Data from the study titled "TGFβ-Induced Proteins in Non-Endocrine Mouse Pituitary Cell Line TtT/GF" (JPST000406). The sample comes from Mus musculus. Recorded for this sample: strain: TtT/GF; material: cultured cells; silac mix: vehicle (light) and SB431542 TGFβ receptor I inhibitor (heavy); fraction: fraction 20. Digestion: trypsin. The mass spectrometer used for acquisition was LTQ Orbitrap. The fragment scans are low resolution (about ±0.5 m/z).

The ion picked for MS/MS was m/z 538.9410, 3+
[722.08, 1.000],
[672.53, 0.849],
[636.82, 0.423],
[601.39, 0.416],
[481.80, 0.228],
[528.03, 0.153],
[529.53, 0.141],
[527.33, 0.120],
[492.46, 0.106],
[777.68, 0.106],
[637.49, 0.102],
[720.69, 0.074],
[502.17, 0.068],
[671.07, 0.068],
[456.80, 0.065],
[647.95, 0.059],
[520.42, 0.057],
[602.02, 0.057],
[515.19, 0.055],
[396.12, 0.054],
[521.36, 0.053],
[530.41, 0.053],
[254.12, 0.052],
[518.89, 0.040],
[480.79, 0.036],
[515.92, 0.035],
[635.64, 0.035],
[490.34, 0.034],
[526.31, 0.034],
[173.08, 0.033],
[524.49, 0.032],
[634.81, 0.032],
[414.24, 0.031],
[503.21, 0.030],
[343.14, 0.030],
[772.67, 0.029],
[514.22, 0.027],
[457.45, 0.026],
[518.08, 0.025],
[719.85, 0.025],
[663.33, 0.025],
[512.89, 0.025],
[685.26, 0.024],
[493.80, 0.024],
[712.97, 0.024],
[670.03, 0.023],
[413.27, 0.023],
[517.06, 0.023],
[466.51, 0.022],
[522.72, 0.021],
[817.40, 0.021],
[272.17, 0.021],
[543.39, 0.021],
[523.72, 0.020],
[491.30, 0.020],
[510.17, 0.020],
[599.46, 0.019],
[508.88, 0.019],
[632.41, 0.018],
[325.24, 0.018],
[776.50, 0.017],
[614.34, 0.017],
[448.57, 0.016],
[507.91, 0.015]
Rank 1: ATVAAFAASEGHSHPR(+6)
How sure: 99%
Close rivals: none
PTMs: a heavy SILAC label on R16
Formula: C63[13C]6H105N23O22
Intensity explained: 64%
Cleavages seen: 8 of 15
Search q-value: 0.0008
Precursor neutral mass: 1613.801 Da
Residues whose order the peaks leave open: A1-T2, S9-H12, S13-R16
Annotated peaks:
[722.08, 1.000] [y(14) 2+],
[672.53, 0.849] [y(13) 2+],
[636.82, 0.423] [y(12) 2+],
[601.39, 0.416] [y(11) 2+],
[481.80, 0.228] [y(14) 3+],
[528.03, 0.153] [y(10) 2+],
[529.53, 0.141] [unassigned],
[527.33, 0.120] [unassigned],
[492.46, 0.106] [y(9) 2+],
[777.68, 0.106] [unassigned],
[637.49, 0.102] [unassigned],
[720.69, 0.074] [unassigned],
[502.17, 0.068] [y(4)],
[671.07, 0.068] [unassigned],
[456.80, 0.065] [y(8) 2+],
[647.95, 0.059] [unassigned],
[520.42, 0.057] [unassigned],
[602.02, 0.057] [unassigned],
[515.19, 0.055] [unassigned],
[396.12, 0.054] [unassigned],
[521.36, 0.053] [unassigned],
[530.41, 0.053] [unassigned],
[254.12, 0.052] [b(3)-H2O],
[518.89, 0.040] [unassigned],
[480.79, 0.036] [unassigned],
[515.92, 0.035] [unassigned],
[635.64, 0.035] [unassigned],
[490.34, 0.034] [unassigned],
[526.31, 0.034] [unassigned],
[173.08, 0.033] [b(2)],
[524.49, 0.032] [unassigned],
[634.81, 0.032] [unassigned],
[414.24, 0.031] [b(5)],
[503.21, 0.030] [y(4) iso1],
[343.14, 0.030] [unassigned],
[772.67, 0.029] [unassigned],
[514.22, 0.027] [unassigned],
[457.45, 0.026] [unassigned],
[518.08, 0.025] [unassigned],
[719.85, 0.025] [unassigned],
[663.33, 0.025] [unassigned],
[512.89, 0.025] [unassigned],
[685.26, 0.024] [unassigned],
[493.80, 0.024] [unassigned],
[712.97, 0.024] [unassigned],
[670.03, 0.023] [unassigned],
[413.27, 0.023] [unassigned],
[517.06, 0.023] [unassigned],
[466.51, 0.022] [unassigned],
[522.72, 0.021] [unassigned],
[817.40, 0.021] [unassigned],
[272.17, 0.021] [b(3)],
[543.39, 0.021] [unassigned],
[523.72, 0.020] [unassigned],
[491.30, 0.020] [unassigned],
[510.17, 0.020] [unassigned],
[599.46, 0.019] [unassigned],
[508.88, 0.019] [unassigned],
[632.41, 0.018] [unassigned],
[325.24, 0.018] [unassigned],
[776.50, 0.017] [unassigned],
[614.34, 0.017] [unassigned],
[448.57, 0.016] [unassigned],
[507.91, 0.015] [unassigned]